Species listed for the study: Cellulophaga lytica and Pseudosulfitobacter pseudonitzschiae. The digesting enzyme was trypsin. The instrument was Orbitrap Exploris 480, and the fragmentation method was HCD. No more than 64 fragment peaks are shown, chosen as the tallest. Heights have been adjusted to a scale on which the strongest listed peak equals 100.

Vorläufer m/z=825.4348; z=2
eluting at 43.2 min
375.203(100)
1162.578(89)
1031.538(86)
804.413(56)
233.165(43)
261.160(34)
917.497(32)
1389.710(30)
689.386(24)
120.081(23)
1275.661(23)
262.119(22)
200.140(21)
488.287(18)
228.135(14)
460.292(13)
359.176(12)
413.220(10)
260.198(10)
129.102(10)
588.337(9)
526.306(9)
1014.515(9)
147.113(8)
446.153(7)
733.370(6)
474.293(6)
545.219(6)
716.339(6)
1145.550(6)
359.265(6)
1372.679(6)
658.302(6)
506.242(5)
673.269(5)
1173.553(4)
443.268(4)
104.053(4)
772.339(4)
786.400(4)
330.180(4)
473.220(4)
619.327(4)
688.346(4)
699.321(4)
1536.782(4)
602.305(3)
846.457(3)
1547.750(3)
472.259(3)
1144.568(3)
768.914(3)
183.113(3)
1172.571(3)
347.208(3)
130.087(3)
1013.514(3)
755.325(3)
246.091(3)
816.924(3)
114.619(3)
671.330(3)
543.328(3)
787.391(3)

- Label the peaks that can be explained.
  104.053: immonium M
120.081: immonium F
129.102: y1-H2O
130.087: y1-NH3
147.113: y1
200.140: internal-NL-CO
228.135: internal-NL
233.165: a2
246.091: internal-MN
260.198: y2
261.160: b2
262.119: internal-FN
347.208: a3
359.176: internal-NLM
359.265: y3
375.203: b3
446.153: internal-DTND
460.292: a4
472.259: internal-LMNI
473.220: internal-NLMN
474.293: y4
488.287: b4
506.242: internal-FNLM
588.337: y5
602.305: b5-NH3
619.327: b5
689.386: y6
716.339: b6-NH3
733.370: b6
786.400: y7-H2O
787.391: y7-NH3
804.413: y7
816.924: precursor-NH3^2+
846.457: b7
917.497: y8
1014.515: y9-NH3
1031.538: y9
1144.568: y10-H2O
1145.550: y10-NH3
1162.578: y10
1275.661: y11
1389.710: y12
1536.782: y13

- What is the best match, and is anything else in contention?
  IFNLMNIDTNDVLK 0.99